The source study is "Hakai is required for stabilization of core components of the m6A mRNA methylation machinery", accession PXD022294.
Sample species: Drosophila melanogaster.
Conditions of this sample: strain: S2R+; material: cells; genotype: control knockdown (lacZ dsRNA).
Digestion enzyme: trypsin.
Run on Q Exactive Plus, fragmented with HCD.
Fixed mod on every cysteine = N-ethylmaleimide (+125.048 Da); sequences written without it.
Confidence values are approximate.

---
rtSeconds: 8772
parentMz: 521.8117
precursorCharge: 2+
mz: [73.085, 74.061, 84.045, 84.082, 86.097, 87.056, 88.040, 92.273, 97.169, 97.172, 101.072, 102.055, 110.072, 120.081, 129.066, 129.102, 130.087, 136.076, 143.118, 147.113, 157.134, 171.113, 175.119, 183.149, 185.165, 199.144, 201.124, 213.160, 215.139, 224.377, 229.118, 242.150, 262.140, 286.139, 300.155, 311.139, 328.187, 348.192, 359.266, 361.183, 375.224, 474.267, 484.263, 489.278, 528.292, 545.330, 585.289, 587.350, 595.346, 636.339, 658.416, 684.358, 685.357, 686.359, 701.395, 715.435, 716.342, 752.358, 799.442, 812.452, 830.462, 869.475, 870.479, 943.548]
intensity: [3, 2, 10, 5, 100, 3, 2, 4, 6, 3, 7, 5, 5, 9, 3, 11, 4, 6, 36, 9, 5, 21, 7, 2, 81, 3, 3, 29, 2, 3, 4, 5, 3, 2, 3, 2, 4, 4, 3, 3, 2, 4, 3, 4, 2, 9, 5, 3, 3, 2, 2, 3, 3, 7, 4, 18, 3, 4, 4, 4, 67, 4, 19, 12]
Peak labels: y1 +K 147.113 | y3 +LV 359.266 | y5 +GE 545.330 | y6 +L 658.416 | y7 +G 715.435 | y8 +D 830.462 | y9 +L 943.548 | b2 +VL 213.160 | b3 +D 328.187 | b7 684.358 | y1-H2O 129.102 | y1-NH3 130.087 | y8-H2O 812.452 | a2 185.165 | LD-CO internal 201.124 | LD internal 229.118 | LDG internal 286.139 | LGE internal 300.155 | imm(E-H2O) 84.045 | imm(K-NH3) 84.082 | imm(L/I) 86.097 | imm(D) 88.040 | imm(E) 102.055
Proposed peptide: VLDGLGELVK (secure)
Molecular formula: C47H83N11O15
Calculated monoisotopic mass: 1041.6070 Da
Mass error: +1.8 ppm
Matched intensity: 64%
Bonds covered: 7 of 9
From protein: Muscle-specific protein 300 kDa (Msp300, M9MRD1)
Residues: 8282-8291
Species: Drosophila melanogaster
Apparently also in the isolation window: AVALYFIDK/2 at m/z 520.30, with b2 171.113 | b3 242.150 | y2 262.140 | y3 375.224 | y5 685.357 | y7 869.475